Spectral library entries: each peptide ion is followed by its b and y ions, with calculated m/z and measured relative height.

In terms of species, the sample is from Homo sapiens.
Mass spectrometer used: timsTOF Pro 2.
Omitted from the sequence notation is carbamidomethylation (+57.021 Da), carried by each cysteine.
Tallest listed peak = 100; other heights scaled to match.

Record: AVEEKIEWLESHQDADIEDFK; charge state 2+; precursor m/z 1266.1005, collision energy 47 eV
294.1812 15 (y2)
300.1554 39 (b3)
409.2082 100 (y3)
429.1980 61 (b4)
538.2507 69 (y4)
557.2930 73 (b5)
651.3348 15 (y5)
985.4989 19 (b8)
1227.6256 33 (b10)
1304.5753 18 (y11)
1433.6179 16 (y12)

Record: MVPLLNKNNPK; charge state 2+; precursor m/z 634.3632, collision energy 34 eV
244.1656 53 (y2)
328.1689 37 (b3)
472.2514 36 (y4)
600.3464 28 (y5)
714.3893 57 (y6)
827.4734 100 (y7)
940.5574 33 (y8)
1037.6102 10 (y9)
1136.6786 27 (y10)

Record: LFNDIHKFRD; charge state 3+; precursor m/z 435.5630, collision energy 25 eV
290.1459 19 (y2)
351.6877 100 (y5++)
437.2143 21 (y3)
465.7432 23 (y7++)
522.7647 16 (y8++)
565.3093 60 (y4)
596.2989 31 (y9++)
702.3682 36 (y5)
815.4523 27 (y6)
930.4792 13 (y7)
1044.5221 9 (y8)

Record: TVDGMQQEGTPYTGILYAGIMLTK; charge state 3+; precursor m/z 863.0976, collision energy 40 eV
361.2445 24 (y3)
492.2850 35 (y4)
504.2122 21 (b5)
605.3691 11 (y5)
640.8678 35 (y12++)
662.3906 11 (y6)
722.3994 9 (y13++)
733.4277 55 (y7)
760.3294 85 (b7)
770.9258 25 (y14++)
896.4910 100 (y8)
946.3935 96 (b9)
1009.5751 66 (y9)
1047.4412 45 (b10)
1465.6263 22 (b14)

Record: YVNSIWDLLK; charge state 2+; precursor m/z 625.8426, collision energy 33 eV
263.1390 46 (b2)
373.2809 43 (y3)
488.3079 16 (y4)
674.3872 100 (y5)
787.4713 51 (y6)
874.5033 72 (y7)
988.5462 37 (y8)
1087.6146 78 (y9)

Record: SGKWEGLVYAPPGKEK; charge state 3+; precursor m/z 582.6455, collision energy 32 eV
459.2350 77 (b4)
461.2718 53 (y4)
494.7767 33 (y9++)
558.3246 100 (y5)
588.2776 36 (b5)
645.2991 31 (b6)
655.3774 92 (y6)
726.4145 55 (y7)
758.3832 44 (b7)
857.4516 49 (b8)
889.4778 27 (y8)
988.5462 25 (y9)
1020.5149 49 (b9)

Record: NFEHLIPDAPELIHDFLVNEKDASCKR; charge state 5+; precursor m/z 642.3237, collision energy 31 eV
368.6740 80 (y6++)
391.1612 49 (b3)
497.2427 48 (y8++)
528.2201 58 (b4)
550.2766 27 (y4)
554.2642 21 (y9++)
603.7984 49 (y10++)
641.3042 77 (b5)
660.3405 100 (y11++)
736.3406 31 (y6)
791.3881 25 (y13++)
859.9176 10 (y14++)
864.4356 11 (y7)
916.4596 47 (y15++)
966.4680 70 (b8)
973.0016 23 (y16++)
993.4782 11 (y8)
1037.5229 10 (y17++)
1107.5211 11 (y9)
1227.6078 11 (y21++)

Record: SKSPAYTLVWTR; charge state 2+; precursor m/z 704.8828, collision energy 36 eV
276.1666 23 (y2)
303.1663 50 (b3)
462.2459 38 (y3)
561.3143 23 (y4)
634.3195 21 (b6)
674.3984 62 (y5)
775.4461 27 (y6)
938.5095 30 (y7)
947.5197 24 (b9)
1009.5466 25 (y8)
1106.5994 100 (y9)
1193.6313 40 (y10)

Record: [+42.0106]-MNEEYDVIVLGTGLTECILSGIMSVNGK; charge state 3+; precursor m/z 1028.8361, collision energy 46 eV
318.1772 70 (y3)
417.1439 14 (b3)
504.2776 64 (y5)
546.1865 41 (b4)
635.3181 100 (y6)
709.2498 31 (b5)
805.4236 31 (y8)
824.2767 56 (b6)
892.4557 31 (y9)
918.9633 76 (y18++)
975.5054 29 (y19++)
1005.5397 14 (y10)
1135.4976 17 (b9)
1278.6544 16 (y12)
1407.6970 66 (y13)

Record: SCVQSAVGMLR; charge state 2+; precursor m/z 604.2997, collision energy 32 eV
248.0699 29 (b2)
347.1384 15 (b3)
476.2650 42 (y4)
575.3334 43 (y5)
646.3705 53 (y6)
732.3345 7 (b7)
733.4025 74 (y7)
861.4611 100 (y8)
960.5295 28 (y9)

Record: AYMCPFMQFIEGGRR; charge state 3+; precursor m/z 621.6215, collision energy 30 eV
235.1077 18 (b2)
366.1482 23 (b3)
388.2415 13 (y3)
445.2630 15 (y4)
481.7620 42 (y8++)
526.1788 8 (b4)
547.2822 29 (y9++)
574.3056 25 (y5)
620.8164 35 (y10++)
669.3428 100 (y11++)
687.3896 12 (y6)
749.3581 62 (y12++)
814.8784 75 (y13++)
834.4581 11 (y7)
1093.5571 16 (y9)
1337.6783 20 (y11)